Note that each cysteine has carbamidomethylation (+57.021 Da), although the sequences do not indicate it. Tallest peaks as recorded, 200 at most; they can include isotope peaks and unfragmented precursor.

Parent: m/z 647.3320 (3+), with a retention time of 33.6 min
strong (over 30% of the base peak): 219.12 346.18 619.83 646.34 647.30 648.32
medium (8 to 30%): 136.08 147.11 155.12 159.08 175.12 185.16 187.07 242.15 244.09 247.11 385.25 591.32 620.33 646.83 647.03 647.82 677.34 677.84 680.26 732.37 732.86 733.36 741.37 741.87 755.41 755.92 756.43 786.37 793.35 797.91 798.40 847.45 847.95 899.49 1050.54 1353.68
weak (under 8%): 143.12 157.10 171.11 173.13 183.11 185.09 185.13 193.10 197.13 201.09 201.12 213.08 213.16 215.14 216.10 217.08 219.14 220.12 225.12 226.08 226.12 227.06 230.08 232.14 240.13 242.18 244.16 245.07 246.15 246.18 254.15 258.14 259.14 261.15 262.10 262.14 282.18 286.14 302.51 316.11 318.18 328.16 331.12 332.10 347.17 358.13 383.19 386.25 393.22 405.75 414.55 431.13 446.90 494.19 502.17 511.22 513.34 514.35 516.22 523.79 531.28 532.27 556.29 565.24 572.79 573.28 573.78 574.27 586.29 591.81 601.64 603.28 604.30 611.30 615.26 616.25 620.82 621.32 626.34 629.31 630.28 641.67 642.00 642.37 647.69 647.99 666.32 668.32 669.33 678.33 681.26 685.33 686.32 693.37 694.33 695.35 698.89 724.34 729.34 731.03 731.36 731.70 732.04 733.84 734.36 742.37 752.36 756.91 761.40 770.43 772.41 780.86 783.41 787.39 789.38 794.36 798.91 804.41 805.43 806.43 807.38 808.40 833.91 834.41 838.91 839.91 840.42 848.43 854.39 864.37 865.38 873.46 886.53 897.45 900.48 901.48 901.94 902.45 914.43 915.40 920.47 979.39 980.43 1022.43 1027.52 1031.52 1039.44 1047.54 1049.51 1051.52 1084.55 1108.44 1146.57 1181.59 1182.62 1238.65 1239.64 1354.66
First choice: M[Oxidation]VVIQDGPGQEQEKPLR
Confidence in the match: 0.90
Modified residues: oxidation on M1
Precursor mass error: -4.7 ppm
Share of listed intensity explained: 31%
Assigned peaks:
y1: 175.12
b2-CH4SO: 183.11
QD-CO internal: 216.10
a2: 219.12
QD internal: 244.09
b2: 247.11
a3: 318.18
b3-H2O: 328.16
b3: 346.18
y3: 385.25
y10^2: 591.32
y11^2: 619.83
y11^2 M+1: 620.33
y12^2: 677.34
y12^2 M+1: 677.84
y13-H2O^2: 732.37
y13-NH3^2: 732.86
y13-NH3^2 M+1: 733.36
y13^2: 741.37
y13^2 M+1: 741.87
y14^2: 797.91
y15^2: 847.45
y15^2 M+1: 847.95
y7: 899.49
y11: 1238.65
y11 M+1: 1239.64
y12: 1353.68

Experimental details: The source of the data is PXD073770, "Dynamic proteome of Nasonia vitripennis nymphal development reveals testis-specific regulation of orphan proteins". The material is from Nasonia vitripennis. Digestion: trypsin. Spectrometer: Q Exactive HF.